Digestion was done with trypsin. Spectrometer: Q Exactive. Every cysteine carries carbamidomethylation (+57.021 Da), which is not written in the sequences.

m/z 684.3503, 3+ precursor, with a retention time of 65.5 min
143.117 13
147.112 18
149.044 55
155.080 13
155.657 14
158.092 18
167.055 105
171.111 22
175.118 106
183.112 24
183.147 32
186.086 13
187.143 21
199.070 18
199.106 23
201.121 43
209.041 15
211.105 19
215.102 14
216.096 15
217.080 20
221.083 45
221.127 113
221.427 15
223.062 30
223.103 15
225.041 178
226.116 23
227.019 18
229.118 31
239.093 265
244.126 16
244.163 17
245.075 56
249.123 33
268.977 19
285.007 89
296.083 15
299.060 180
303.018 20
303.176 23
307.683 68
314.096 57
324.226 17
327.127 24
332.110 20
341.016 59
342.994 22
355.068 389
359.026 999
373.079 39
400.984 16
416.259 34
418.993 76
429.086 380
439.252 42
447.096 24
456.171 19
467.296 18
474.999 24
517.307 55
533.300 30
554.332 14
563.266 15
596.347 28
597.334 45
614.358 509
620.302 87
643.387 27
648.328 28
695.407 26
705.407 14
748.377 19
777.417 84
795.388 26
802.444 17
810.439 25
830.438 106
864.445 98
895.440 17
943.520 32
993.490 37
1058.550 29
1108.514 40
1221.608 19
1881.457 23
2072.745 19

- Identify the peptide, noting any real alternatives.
  TFDKGAPLLDESYPTIQR 0.99

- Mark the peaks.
  * 614.358 = y5
* 221.127 = a2
* 175.118 = y1
* 830.438 = b8
* 864.445 = y7
* 620.302 = b6
* 777.417 = y6
* 307.683 = y5++
* 314.096 = DES-H2O internal
* 517.307 = y4
* 597.334 = y5-NH3
* 439.252 = PLLD internal
* 1108.514 = y9
* 993.490 = y8
* 416.259 = y3
* 249.123 = b2
* 943.520 = b9
* 1058.550 = b10
* 596.347 = y5-H2O
* 226.116 = GAP internal
* 303.176 = y2
* 332.110 = DES internal
* 1221.608 = y10
* 158.092 = y1-NH3
* 324.226 = PLL internal
* 802.444 = a8

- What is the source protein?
  Iron-sulfur cluster carrier protein (NITMOv2_0339, A0A0K2G844), residues 269 to 286.

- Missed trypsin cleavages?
  1 found, after K4.

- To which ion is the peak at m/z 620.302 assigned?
  m/z 620.302 is b6: the first 6 residues (TFDKGA), charge 1+.